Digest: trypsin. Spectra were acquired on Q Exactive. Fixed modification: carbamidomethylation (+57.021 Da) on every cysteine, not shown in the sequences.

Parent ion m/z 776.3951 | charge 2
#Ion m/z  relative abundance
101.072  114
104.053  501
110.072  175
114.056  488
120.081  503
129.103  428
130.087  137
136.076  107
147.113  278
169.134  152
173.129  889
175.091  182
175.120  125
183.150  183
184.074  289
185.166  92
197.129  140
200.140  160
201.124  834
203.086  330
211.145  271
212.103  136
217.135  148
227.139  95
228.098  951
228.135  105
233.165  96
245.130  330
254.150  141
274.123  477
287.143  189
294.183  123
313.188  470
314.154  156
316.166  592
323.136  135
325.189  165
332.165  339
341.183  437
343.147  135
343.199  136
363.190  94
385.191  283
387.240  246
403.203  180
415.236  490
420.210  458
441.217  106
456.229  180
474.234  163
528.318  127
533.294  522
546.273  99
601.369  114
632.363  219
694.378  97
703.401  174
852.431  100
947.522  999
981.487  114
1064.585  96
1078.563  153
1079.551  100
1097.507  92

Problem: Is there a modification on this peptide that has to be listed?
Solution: No, there is none to report.

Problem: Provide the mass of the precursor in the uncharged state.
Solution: The neutral mass is 1550.776 Da, from (m/z − 1.00728) × 2.

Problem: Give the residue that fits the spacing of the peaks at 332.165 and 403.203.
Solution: Observed difference: 71.038. Matching residue: alanine (A). Residue mass: 71.037.

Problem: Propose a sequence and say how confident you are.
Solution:
1) SLMAAMPFAVIGSEK (secure, 99%)

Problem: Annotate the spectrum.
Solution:
mz,ion
104.05,M immonium
120.08,F immonium
129.10,y1-H2O
130.09,y1-NH3
147.11,y1
173.13,a2
175.09,int MA-CO
201.12,b2
203.09,int MA
245.13,int LM
274.12,int MAA
314.15,b3-H2O
316.17,int PFA
332.17,b3
343.20,y7-H2O 2+
363.19,y3
385.19,b4-H2O
403.20,b4
415.24,int PFAV
420.21,y4
456.23,b5-H2O
528.32,int PFAVI
533.29,y5
632.36,y6
703.40,y7
947.52,y9
1078.56,y10

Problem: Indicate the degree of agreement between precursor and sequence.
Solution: -5.2 ppm, based on a calculated m/z of 776.3991.

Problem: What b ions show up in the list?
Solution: b2, b3 and b4.